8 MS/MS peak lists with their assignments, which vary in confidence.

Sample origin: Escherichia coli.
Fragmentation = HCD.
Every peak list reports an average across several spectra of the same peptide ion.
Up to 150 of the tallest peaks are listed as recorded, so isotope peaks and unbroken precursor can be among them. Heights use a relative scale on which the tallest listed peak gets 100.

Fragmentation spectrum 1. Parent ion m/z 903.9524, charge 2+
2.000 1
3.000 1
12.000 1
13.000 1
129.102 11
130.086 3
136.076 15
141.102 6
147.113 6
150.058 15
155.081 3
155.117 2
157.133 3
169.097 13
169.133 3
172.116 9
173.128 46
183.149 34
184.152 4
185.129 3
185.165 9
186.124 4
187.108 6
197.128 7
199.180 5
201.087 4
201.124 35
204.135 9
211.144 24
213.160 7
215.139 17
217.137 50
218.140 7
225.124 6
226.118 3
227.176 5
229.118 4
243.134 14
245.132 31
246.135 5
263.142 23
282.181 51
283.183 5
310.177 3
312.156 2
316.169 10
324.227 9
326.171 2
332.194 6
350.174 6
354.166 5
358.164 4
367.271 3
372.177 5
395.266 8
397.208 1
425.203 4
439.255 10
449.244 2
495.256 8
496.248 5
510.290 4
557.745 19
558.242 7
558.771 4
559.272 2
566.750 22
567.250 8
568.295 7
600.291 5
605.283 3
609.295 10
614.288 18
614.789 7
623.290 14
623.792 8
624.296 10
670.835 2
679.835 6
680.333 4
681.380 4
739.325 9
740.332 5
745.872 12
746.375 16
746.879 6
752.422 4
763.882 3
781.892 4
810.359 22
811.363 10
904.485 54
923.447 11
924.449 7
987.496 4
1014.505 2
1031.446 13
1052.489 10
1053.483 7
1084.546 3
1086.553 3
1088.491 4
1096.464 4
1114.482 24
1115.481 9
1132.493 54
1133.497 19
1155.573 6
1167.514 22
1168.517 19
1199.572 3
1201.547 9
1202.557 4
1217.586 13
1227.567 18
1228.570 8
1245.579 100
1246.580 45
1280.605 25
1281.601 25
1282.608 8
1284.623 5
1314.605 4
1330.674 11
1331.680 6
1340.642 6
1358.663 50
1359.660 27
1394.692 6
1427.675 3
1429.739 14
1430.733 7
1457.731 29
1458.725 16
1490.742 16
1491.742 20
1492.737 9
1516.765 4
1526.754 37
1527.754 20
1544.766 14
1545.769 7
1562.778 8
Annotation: 150.058: y1; 263.142: y2; 350.174: y3; 449.244: y4; 243.134: b2; 372.177: b3; 1031.446: b9; 1132.493: b10; 566.750: b10(2+); 1245.579: b11; 623.290: b11(2+); 1358.663: b12; 679.835: b12(2+); 1457.731: b13; 1544.766: b14; 245.132: y2-H2O; 225.124: b2-H2O; 354.166: b3-H2O; 425.203: b4-H2O; 1114.482: b10-H2O; 557.745: b10-H2O(2+); 1227.567: b11-H2O; 614.288: b11-H2O(2+); 1340.642: b12-H2O; 670.835: b12-H2O(2+); 1526.754: b14-H2O; 763.882: b14-H2O(2+); 215.139: a2; 1217.586: a11; 1330.674: a12; 1429.739: a13; 1516.765: a14; 246.135: y2-H2O iso1; 558.242: b10-H2O(2+) iso1; 567.250: b10(2+) iso1; 614.789: b11-H2O(2+) iso1; 623.792: b11(2+) iso1; 624.296: b11(2+) iso2; 680.333: b12(2+) iso1; 1115.481: b10-H2O iso1; 1133.497: b10 iso1; 1228.570: b11-H2O iso1; 1246.580: b11 iso1; 1331.680: a12 iso1; 1359.660: b12 iso1; 1430.733: a13 iso1; 1458.725: b13 iso1; 1527.754: b14-H2O iso1; 1545.769: b14 iso1
Best hit: ELEAAMRDDTILVSIM - 0.99
Modified residues: none
Matched intensity: 48%
Bonds covered: 9 of 15
Species: Escherichia coli

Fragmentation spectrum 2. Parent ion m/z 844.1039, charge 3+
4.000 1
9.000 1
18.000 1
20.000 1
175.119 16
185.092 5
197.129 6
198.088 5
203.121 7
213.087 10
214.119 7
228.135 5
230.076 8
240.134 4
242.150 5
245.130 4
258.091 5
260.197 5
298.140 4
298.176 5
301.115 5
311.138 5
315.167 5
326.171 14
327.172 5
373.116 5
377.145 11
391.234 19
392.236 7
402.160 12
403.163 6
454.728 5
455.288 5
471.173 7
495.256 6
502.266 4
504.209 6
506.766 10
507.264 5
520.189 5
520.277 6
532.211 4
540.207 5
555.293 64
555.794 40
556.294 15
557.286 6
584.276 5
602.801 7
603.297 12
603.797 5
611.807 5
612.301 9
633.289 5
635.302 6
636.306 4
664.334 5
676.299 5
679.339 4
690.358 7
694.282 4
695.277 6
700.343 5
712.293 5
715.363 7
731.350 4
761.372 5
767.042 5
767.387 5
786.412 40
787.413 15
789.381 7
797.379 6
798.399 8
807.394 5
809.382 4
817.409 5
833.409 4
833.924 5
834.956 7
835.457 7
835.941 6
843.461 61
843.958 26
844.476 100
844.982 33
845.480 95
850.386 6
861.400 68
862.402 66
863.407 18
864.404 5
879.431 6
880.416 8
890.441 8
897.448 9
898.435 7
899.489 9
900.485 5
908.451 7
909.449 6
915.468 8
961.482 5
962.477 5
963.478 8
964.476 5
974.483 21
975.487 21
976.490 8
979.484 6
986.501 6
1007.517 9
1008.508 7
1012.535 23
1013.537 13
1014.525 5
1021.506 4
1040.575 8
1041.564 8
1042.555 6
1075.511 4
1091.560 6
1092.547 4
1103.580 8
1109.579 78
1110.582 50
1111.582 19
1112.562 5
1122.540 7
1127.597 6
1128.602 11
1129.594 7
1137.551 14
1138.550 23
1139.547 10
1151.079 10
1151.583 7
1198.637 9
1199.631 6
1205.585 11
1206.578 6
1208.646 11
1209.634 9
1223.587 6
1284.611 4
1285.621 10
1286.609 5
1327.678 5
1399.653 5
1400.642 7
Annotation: 260.197: y2; 557.286: y4; 715.363: y6; 915.468: y8; 1012.535: y9; 506.766: y9(2+); 1109.579: y10; 555.293: y10(2+); 1208.646: y11; 213.087: b2; 326.171: b3; 679.339: b7; 807.394: b8; 908.451: b9; 1007.517: b10; 1122.540: b11; 1223.587: b12; 898.435: y8-NH3; 1091.560: y10-H2O; 1092.547: y10-NH3; 789.381: b8-H2O; 890.441: b9-H2O; 1205.585: b12-H2O; 185.092: a2; 298.176: a3; 327.172: b3 iso1; 507.264: y9(2+) iso1; 555.794: y10(2+) iso1; 556.294: y10(2+) iso2; 909.449: b9 iso1; 1008.508: b10 iso1; 1013.537: y9 iso1; 1014.525: y9 iso2; 1110.582: y10 iso1; 1111.582: y10 iso2; 1206.578: b12-H2O iso1; 1209.634: y11 iso1
Best hit: DPLPGAQQTVN[Deamidated]TVVPPSLSAHC[Carbamidomethyl]LK - 0.99
Modified residues: deamidation on N11 and carbamidomethylation on C22
Matched intensity: 29%
Bonds covered: 15 of 23
Species: Escherichia coli

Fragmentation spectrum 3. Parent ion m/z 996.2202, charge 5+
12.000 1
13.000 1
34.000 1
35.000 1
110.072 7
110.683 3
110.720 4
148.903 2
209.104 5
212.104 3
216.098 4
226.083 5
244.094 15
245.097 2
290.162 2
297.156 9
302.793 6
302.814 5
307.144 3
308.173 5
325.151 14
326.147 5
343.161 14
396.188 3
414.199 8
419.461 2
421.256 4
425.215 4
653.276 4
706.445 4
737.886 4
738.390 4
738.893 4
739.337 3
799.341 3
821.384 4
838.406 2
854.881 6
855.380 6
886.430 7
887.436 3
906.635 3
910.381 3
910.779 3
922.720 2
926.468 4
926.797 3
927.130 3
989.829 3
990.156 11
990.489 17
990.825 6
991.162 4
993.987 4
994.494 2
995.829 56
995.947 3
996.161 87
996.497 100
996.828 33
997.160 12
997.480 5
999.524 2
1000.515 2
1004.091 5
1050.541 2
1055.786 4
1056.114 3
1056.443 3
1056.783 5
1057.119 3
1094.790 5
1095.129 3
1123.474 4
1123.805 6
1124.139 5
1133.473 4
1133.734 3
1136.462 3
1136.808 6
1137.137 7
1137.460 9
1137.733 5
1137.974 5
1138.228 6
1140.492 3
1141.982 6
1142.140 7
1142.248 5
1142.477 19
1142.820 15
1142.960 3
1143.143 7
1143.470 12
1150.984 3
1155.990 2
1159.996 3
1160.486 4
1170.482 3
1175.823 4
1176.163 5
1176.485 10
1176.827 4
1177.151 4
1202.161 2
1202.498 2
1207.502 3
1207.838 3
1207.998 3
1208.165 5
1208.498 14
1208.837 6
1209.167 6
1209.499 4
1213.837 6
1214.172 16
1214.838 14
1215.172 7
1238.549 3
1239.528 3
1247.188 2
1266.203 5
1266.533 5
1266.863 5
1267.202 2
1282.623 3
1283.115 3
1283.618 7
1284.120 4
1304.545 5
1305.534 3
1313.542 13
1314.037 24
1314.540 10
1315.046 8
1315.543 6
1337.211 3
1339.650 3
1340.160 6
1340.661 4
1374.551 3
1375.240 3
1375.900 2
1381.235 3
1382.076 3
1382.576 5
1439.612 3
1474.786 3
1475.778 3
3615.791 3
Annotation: 307.144: y2; 653.276: y5; 854.881: y14(2+); 1207.502: y21(2+); 1313.542: y23(2+); 1382.076: y24(2+); 1055.786: y28(3+); 1142.140: y31(3+); 1175.823: y32(3+); 1213.837: y33(3+); 244.094: b2; 343.161: b3; 414.199: b4; 739.337: b7; 838.406: b8; 1239.528: b12; 1170.482: y20-NH3(2+); 1304.545: y23-H2O(2+); 226.083: b2-H2O; 325.151: b3-H2O; 396.188: b4-H2O; 821.384: b8-NH3; 216.098: a2; 326.147: int. PNN; 425.215: int. PNNV; 110.072: Imm-H; 245.097: b2 iso1; 855.380: y14(2+) iso1; 1056.114: y28(3+) iso1; 1056.443: y28(3+) iso2; 1056.783: y28(3+) iso3; 1142.477: y31(3+) iso1; 1142.820: y31(3+) iso2; 1143.143: y31(3+) iso3; 1176.163: y32(3+) iso1; 1176.485: y32(3+) iso2; 1176.827: y32(3+) iso3; 1207.998: y21(2+) iso1; 1214.172: y33(3+) iso1; 1314.037: y23(2+) iso1; 1314.540: y23(2+) iso2; 1315.046: y23(2+) iso3; 1382.576: y24(2+) iso1
Best hit: ENVAPNNVDNN[Deamidated]GVNTGSDGTMLHPDGSSMNNDGMTKDEEHKNTMC[Carbamidomethyl]K - 0.60 or ENVAPNNVDNNGVN[Deamidated]TGSDGTMLHPDGSSMNNDGMTKDEEHKNTMC[Carbamidomethyl]K - 0.15 or ENVAPNNVDN[Deamidated]NGVNTGSDGTMLHPDGSSMNNDGMTKDEEHKNTMC[Carbamidomethyl]K - 0.10
Positional isomers that this scan does not fully resolve.

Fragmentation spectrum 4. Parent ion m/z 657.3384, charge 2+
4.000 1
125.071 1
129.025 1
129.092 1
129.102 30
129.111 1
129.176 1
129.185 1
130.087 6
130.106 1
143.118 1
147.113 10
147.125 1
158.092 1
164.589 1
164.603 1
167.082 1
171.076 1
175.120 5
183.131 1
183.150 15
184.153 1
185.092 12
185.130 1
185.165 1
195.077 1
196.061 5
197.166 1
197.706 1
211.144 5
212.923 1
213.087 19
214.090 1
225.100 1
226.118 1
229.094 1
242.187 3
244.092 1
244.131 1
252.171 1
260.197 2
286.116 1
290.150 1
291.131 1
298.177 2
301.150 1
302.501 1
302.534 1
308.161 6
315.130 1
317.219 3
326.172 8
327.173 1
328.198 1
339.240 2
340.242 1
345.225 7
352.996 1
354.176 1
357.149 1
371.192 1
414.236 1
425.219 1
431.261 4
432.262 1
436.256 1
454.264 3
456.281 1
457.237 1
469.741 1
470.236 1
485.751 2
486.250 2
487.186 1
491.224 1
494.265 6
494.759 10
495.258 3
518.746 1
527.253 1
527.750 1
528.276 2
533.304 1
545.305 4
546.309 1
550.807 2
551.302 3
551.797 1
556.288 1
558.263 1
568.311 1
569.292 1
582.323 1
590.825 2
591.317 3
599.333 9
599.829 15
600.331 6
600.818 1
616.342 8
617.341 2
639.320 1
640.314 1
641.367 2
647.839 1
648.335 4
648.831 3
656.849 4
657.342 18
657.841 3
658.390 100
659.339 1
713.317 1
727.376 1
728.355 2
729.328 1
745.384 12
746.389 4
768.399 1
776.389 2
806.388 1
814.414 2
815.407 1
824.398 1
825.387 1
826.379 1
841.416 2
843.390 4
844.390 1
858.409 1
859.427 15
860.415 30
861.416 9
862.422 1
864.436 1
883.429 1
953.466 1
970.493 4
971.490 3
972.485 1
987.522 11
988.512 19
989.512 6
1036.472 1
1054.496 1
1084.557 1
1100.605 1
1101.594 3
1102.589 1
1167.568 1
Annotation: 147.113: y1; 260.197: y2; 317.219: y3; 431.261: y4; 545.305: y5; 616.342: y6; 745.384: y7; 860.415: y8; 988.512: y9; 494.759: y9(2+); 1101.594: y10; 551.302: y10(2+); 599.829: y11(2+); 213.087: b2; 326.172: b3; 454.264: b4; 569.292: b5; 883.429: b8; 1054.496: b10; 527.750: b10(2+); 1167.568: b11; 129.102: y1-H2O; 130.087: y1-NH3; 242.187: y2-H2O; 414.236: y4-NH3; 528.276: y5-NH3; 727.376: y7-H2O; 728.355: y7-NH3; 843.390: y8-NH3; 970.493: y9-H2O; 485.751: y9-H2O(2+); 486.250: y9-NH3(2+); 1084.557: y10-NH3; 590.825: y11-H2O(2+); 591.317: y11-NH3(2+); 195.077: b2-H2O; 308.161: b3-H2O; 436.256: b4-H2O; 1036.472: b10-H2O; 518.746: b10-H2O(2+); 185.092: a2; 298.177: a3; 648.335: p-H2O(2+); 657.342: p(2+); 183.150: int. PI-CO; 211.144: int. PI; 229.094: int. NN; 244.131: int. KN[Deamidated]; 286.116: int. NNG; 315.130: int. EAN; 339.240: int. PIK; 357.149: int. ANNG; 184.153: int. PI-CO iso1; 214.090: b2 iso1; 327.173: b3 iso1; 340.242: int. PIK iso1; 432.262: y4 iso1; 495.258: y9(2+) iso1; 546.309: y5 iso1; 551.797: y10(2+) iso1; 600.331: y11(2+) iso1; 617.341: y6 iso1; 648.831: p-H2O(2+) iso1; 657.841: p(2+) iso1; 746.389: y7 iso1; 844.390: y8-NH3 iso1; 861.416: y8 iso1; 862.422: y8 iso2; 971.490: y9-H2O iso1; 972.485: y9-H2O iso2; 989.512: y9 iso1; 1102.589: y10 iso1
Best hit: DPIKN[Deamidated]EANNGLK - 0.99
Modified residues: deamidation on N5
Matched intensity: 60%
Bonds covered: 11 of 11

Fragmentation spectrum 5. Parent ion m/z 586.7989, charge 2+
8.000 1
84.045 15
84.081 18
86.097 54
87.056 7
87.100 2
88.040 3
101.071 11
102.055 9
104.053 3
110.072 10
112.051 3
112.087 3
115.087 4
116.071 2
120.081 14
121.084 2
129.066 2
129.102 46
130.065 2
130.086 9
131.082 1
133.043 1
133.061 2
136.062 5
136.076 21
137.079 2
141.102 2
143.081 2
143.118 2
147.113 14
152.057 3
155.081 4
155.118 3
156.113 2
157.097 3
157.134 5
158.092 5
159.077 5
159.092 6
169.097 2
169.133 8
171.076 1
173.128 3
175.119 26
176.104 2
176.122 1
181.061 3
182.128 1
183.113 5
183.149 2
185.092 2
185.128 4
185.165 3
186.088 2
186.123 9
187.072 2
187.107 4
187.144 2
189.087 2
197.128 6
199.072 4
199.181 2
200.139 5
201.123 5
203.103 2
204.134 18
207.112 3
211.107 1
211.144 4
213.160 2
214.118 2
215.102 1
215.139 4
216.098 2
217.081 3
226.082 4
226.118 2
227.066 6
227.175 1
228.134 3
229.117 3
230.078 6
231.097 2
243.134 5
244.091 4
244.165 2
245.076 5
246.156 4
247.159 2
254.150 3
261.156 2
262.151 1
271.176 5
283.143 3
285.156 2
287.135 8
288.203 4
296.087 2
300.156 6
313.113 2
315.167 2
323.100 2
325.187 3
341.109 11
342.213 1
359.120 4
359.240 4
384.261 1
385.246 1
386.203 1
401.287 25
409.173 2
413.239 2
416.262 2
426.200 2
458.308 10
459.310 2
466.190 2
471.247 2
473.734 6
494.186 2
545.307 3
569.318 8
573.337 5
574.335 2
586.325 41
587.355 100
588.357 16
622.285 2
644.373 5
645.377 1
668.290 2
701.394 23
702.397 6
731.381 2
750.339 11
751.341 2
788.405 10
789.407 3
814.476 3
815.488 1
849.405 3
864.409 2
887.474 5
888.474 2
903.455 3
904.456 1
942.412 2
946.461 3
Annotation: 175.119: y1; 288.203: y2; 359.240: y3; 458.308: y4; 573.337: y5; 644.373: y6; 701.394: y7; 814.476: y8; 244.091: b2; 359.120: b3; 158.092: y1-NH3; 271.176: y2-NH3; 342.213: y3-NH3; 226.082: b2-H2O; 227.066: b2-NH3; 341.109: b3-H2O; 102.055: a1; 216.098: a2; 84.045: Imm-E-H2O; 86.097: Imm-L/I; 87.056: Imm-N; 88.040: Imm-D; 112.087: Imm-R-NH3; 87.100: Imm-L/I iso1; 176.122: y1 iso1; 459.310: y4 iso1; 574.335: y5 iso1; 645.377: y6 iso1; 702.397: y7 iso1; 815.488: y8 iso1
Best hit: ENN[Deamidated]LGADVALR - 0.60 or EN[Deamidated]NLGADVALR - 0.35
Positional isomers that this scan does not fully resolve.

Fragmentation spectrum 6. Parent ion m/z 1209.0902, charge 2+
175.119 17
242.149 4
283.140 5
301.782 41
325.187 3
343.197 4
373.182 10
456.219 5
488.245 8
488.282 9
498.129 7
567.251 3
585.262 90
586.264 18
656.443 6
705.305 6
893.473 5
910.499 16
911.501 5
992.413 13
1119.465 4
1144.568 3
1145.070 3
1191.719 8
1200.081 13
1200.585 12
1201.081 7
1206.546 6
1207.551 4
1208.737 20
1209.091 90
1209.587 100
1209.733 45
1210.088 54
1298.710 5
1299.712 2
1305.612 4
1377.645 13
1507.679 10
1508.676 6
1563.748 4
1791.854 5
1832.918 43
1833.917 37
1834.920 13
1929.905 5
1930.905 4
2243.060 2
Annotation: 175.119: y1; 488.282: y4; 910.499: y8; 1298.710: y12; 1832.918: y18; 1144.568: y22(2+); 373.182: b3; 585.262: b5; 1119.465: b11; 1507.679: b15; 1929.905: b19; 2243.060: b22; 893.473: y8-NH3; 567.251: b5-H2O; 1200.081: p-H2O(2+); 1209.091: p(2+); 456.219: int. SRPN[Deamidated]; 586.264: b5 iso1; 911.501: y8 iso1; 1145.070: y22(2+) iso1; 1200.585: p-H2O(2+) iso1; 1201.081: p-H2O(2+) iso2; 1209.587: p(2+) iso1; 1210.088: p(2+) iso2; 1299.712: y12 iso1; 1508.676: b15 iso1; 1833.917: y18 iso1; 1834.920: y18 iso2; 1930.905: b19 iso1
Best hit: ESRPN[Deamidated]GSGGFEAGFIPPVEAIER - 0.90
Modified residues: deamidation on N5
Matched intensity: 74%
Bonds covered: 7 of 22

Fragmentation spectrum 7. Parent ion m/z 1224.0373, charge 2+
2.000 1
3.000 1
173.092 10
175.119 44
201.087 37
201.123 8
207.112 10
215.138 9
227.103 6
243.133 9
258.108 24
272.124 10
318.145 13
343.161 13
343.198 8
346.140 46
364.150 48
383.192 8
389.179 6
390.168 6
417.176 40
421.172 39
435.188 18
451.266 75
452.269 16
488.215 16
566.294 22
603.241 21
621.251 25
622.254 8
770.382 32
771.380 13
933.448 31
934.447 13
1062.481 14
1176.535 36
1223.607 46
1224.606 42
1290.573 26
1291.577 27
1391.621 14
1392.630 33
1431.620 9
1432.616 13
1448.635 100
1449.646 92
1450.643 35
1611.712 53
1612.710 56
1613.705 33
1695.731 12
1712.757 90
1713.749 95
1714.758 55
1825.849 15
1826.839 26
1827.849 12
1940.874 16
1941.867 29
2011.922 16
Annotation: 175.119: y1; 451.266: y3; 566.294: y4; 770.382: y6; 933.448: y7; 1062.481: y8; 1176.535: y9; 1826.839: y15; 1941.867: y16; 201.087: b2; 364.150: b3; 435.188: b4; 621.251: b6; 1431.620: y12-H2O; 1432.616: y12-NH3; 1695.731: y14-H2O; 346.140: b3-H2O; 417.176: b4-H2O; 488.215: b5-H2O; 603.241: b6-H2O; 173.092: a2; 215.138: int. IT; 258.108: int. AAD; 421.172: int. YAAD; 452.269: y3 iso1; 622.254: b6 iso1; 771.380: y6 iso1; 934.447: y7 iso1; 1827.849: y15 iso1
Best hit: EAYAADITYGTN[Deamidated]NEYGFDYLR - 0.95
Modified residues: deamidation on N12
Matched intensity: 44%
Bonds covered: 12 of 20
Species: Escherichia coli

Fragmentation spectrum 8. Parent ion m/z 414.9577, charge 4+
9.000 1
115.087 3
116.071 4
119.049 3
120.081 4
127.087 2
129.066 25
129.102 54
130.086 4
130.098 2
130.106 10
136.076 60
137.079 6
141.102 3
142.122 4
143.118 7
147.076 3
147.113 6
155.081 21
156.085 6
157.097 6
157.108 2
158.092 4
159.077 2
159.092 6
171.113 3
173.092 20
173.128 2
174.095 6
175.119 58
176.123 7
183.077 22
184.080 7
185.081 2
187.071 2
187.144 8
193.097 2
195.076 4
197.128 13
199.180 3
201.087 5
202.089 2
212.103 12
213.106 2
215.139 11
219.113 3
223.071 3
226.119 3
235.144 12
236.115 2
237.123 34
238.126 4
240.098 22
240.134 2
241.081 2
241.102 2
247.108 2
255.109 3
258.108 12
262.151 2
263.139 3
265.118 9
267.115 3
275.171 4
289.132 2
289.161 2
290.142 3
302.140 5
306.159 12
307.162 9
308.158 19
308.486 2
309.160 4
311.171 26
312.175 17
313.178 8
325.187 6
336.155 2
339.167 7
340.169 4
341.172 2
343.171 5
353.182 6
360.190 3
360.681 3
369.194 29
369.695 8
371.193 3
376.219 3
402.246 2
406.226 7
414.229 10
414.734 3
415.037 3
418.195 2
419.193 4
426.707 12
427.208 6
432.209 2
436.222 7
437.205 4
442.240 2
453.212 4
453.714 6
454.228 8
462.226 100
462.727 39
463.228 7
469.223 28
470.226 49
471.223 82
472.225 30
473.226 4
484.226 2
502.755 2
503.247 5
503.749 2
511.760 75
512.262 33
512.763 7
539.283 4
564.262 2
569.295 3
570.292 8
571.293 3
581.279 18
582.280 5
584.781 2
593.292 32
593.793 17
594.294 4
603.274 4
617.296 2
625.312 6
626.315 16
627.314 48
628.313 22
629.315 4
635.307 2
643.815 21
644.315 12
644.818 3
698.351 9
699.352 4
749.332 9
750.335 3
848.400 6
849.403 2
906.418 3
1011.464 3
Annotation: 175.119: y1; 290.142: y2; 484.226: y4; 581.279: y5; 369.194: y6(2+); 426.707: y7(2+); 462.226: y8(2+); 308.486: y8(3+); 511.760: y9(2+); 593.292: y10(2+); 643.815: y11(2+); 258.108: b2; 371.193: b3; 635.307: b5; 157.108: y1-H2O; 158.092: y1-NH3; 360.190: y6-H2O(2+); 360.681: y6-NH3(2+); 418.195: y7-NH3(2+); 906.418: y8-NH3; 453.714: y8-NH3(2+); 502.755: y9-H2O(2+); 503.247: y9-NH3(2+); 584.781: y10-NH3(2+); 240.098: b2-H2O; 241.081: b2-NH3; 353.182: b3-H2O; 454.228: b4-H2O; 617.296: b5-H2O; 127.087: int. PG-CO; 143.118: int. VA-CO; 155.081: int. PG; 159.077: int. AD-CO; 171.113: int. VA; 187.071: int. AD; 187.144: int. IT-CO; 197.128: int. IT-H2O; 215.139: int. IT; 235.144: int. YV-CO; 237.123: int. TY-CO; 247.108: int. TY-H2O; 263.139: int. YV; 265.118: int. TY; 343.171: int. ADR; 442.240: int. VADR; 136.076: Imm-Y; 137.079: Imm-Y iso1; 156.085: int. PG iso1; 176.123: y1 iso1; 238.126: int. TY-CO iso1; 241.102: b2-H2O iso1; 369.695: y6(2+) iso1; 427.208: y7(2+) iso1; 462.727: y8(2+) iso1; 463.228: y8(2+) iso2; 503.749: y9-NH3(2+) iso1; 512.262: y9(2+) iso1; 512.763: y9(2+) iso2; 582.280: y5 iso1; 593.793: y10(2+) iso1; 594.294: y10(2+) iso2; 644.315: y11(2+) iso1; 644.818: y11(2+) iso2
Best hit: EQITYVADRPGHDR - 0.99
Modified residues: none
Matched intensity: 51%
Bonds covered: 11 of 13
Species: Escherichia coli